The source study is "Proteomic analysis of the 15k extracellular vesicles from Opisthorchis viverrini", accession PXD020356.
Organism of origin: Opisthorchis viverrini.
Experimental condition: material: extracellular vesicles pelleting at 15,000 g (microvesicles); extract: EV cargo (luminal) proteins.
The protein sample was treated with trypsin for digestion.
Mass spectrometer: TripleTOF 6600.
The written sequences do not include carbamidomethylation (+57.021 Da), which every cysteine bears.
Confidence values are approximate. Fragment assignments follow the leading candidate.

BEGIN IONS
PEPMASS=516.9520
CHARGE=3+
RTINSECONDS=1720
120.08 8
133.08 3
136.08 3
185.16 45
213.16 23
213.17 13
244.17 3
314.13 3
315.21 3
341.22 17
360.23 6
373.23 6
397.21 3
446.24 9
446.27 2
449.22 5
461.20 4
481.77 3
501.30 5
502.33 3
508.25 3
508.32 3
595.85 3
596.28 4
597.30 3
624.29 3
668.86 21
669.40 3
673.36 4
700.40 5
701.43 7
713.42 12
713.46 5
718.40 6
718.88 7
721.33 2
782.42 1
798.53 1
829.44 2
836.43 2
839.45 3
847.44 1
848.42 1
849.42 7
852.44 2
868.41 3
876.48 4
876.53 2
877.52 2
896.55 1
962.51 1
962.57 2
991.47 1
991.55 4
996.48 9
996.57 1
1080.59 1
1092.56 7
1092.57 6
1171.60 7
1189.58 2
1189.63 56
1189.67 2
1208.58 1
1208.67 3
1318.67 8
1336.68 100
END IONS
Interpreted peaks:
244.17 y2
341.22 y3
1092.57 y9
1189.63 y10
397.21 y10³⁺
1336.68 y11
446.24 y11³⁺
718.40 y12²⁺
213.16 b2
360.23 b3
673.36 b6
836.43 b7
1171.60 y10-H2O
1318.67 y11-H2O
185.16 a2
314.13 internal PTD
120.08 imm F
Call: IVFPTDYPFKPPK (almost certain)
PTMs: none
Molecular formula: C78H113N15O18
Monoisotopic mass: 1547.8388 Da
Explained intensity: 61%
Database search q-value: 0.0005
Measured neutral mass: 1547.834 Da
Stretches of unproven order: T5-D6, P8-K10, P12-K13